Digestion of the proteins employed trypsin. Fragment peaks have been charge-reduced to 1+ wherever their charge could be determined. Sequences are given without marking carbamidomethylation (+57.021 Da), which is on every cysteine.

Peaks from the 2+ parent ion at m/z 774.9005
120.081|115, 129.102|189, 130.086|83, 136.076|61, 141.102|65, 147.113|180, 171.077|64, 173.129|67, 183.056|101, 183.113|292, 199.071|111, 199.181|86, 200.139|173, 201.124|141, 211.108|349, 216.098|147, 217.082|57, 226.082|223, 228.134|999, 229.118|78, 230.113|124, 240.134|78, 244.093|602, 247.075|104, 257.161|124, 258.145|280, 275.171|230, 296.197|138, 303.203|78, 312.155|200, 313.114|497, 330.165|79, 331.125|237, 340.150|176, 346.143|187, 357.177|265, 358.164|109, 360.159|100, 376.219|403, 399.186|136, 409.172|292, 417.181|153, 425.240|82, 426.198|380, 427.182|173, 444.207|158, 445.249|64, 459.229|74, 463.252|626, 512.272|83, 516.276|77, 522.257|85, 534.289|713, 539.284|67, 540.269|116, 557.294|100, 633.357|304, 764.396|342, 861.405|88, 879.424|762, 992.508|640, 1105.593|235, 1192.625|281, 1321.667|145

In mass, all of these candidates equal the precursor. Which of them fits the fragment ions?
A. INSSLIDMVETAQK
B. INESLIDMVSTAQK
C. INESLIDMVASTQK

Candidate C. In terms of matched b and y ions, the counts are 4 for A, 14 for B and 16 for C.

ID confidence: confident
Peak annotations: 129.102 is y1-18 | 130.086 is y1-17 | 147.113 is y1 | 173.129 is int SL-28 | 183.113 is int SL-18 | 199.071 is int ES-18 | 200.139 is a2 | 201.124 is int SL | 211.108 is b2-17 | 216.098 is int NE-28 | 217.082 is int ES | 226.082 is int NE-18 | 228.134 is b2 | 229.118 is int ID | 230.113 is int TQ | 244.093 is int NE | 247.075 is int DM | 257.161 is y2-18 | 258.145 is y2-17 | 275.171 is y2 | 312.155 is int ESL-18 | 313.114 is int NES-18 | 330.165 is int ESL | 331.125 is int NES | 340.150 is b3-17 | 346.143 is int DMV | 357.177 is b3 | 360.159 is int IDM | 376.219 is y3 | 417.181 is int DMVA | 426.198 is b4-18 | 427.182 is b4-17 | 444.207 is b4 | 459.229 is int IDMV | 463.252 is y4 | 516.276 is y5-18 | 534.289 is y5 | 539.284 is b5-18 | 540.269 is b5-17 | 557.294 is b5 | 633.357 is y6 | 764.396 is y7 | 879.424 is y8 | 992.508 is y9 | 1105.593 is y10 | 1192.625 is y11 | 1321.667 is y12